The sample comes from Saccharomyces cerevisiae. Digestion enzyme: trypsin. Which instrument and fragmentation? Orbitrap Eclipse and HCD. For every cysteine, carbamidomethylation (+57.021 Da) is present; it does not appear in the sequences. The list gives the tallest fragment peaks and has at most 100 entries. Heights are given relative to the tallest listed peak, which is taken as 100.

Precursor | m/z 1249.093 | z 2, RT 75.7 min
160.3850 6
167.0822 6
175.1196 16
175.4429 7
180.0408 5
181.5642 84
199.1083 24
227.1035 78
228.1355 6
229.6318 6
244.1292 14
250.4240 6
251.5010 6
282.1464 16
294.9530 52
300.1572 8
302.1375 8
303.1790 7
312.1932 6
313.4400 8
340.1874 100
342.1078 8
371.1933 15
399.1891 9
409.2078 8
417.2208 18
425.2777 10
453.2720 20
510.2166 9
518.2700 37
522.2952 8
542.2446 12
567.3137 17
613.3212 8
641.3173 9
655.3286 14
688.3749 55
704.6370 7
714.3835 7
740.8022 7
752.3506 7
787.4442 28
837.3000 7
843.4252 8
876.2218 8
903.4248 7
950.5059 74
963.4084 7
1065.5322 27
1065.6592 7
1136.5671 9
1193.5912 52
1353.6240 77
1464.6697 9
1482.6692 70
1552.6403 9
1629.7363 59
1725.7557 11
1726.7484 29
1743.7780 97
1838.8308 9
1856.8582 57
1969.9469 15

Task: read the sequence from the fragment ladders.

Given a precursor m/z of 1249.093 and a charge of 2+, the neutral mass equals 2496.171 Da.

y ions read from the C-terminal end; the starting point is water plus a proton (19.018):
y1 175.1196: +156.1018 = R
y2 303.1790: +128.0594 = Q
y3 417.2208: +114.0418 = N
y4 518.2700: +101.0492 = T
y ion 688.3749: +170.1049 = a mass that would fit A + V, or G + L/I
y ion 787.4442: +99.0693 = V
y ion 950.5059: +163.0617 = Y
y ion 1065.5322: +115.0263 = D
y ion 1136.5671: +71.0349 = A
y ion 1193.5912: +57.0241 = G
y ion 1353.6240: +160.0328 = C(+57.02)
y ion 1482.6692: +129.0452 = E
y ion 1629.7363: +147.0671 = F
y ion 1743.7780: +114.0417 = N
y ion 1856.8582: +113.0802 = L/I
y ion 1969.9469: +113.0887 = L/I
Step from the last y ion to MH+: 527.23 = an unread stretch

b ladder (N-terminus first), start = proton (1.007):
b ion 302.1375: +301.1302 = an unread stretch
b ion 399.1891: +97.0516 = P
b ion 641.3173: +242.1282 = a mass that would fit E + L/I, or K + N

From b 399.1891, y 1969.9469 and the neutral mass: 129.05 = E

Sequence with mass gaps: [gap 301.1302]PELLNFECGADYV[gap 170.1049]TNQR. L stands for leucine or isoleucine, which have the same mass.

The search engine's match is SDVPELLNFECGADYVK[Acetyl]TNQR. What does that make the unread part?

SDV weighs 301.127, for the gap of 301.1302.
K[Acetyl] weighs 170.106, for the gap of 170.1049.
Its calculated mass is 2496.159 Da, and the precursor gives 2496.171.

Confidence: high, 99%
Assigned peaks: 175.1196 -> y1+ +R, 303.1790 -> y2+ +Q, 417.2208 -> y3+ +N, 518.2700 -> y4+ +T, 688.3749 -> y5+ +K[Acetyl], 787.4442 -> y6+ +V, 950.5059 -> y7+ +Y, 1065.5322 -> y8+ +D, 1136.5671 -> y9+ +A, 1193.5912 -> y10+ +G, 1353.6240 -> y11+ +C, 1482.6692 -> y12+ +E, 1629.7363 -> y13+ +F, 1743.7780 -> y14+ +N, 1856.8582 -> y15+ +L, 1969.9469 -> y16+ +L, 302.1375 -> b3+ +SDV, 399.1891 -> b4+ +P, 641.3173 -> b6+ +EL, 1464.6697 -> y12-H2O+, 1725.7557 -> y14-H2O+, 1726.7484 -> y14-NH3+, 510.2166 -> b5-H2O+, 371.1933 -> a4+, 613.3212 -> a6+, 199.1083 -> int. PE-CO, 227.1035 -> int. PE, 228.1355 -> int. LN, 340.1874 -> int. PEL, 453.2720 -> int. PELL, 567.3137 -> int. PELLN, 714.3835 -> int. PELLNF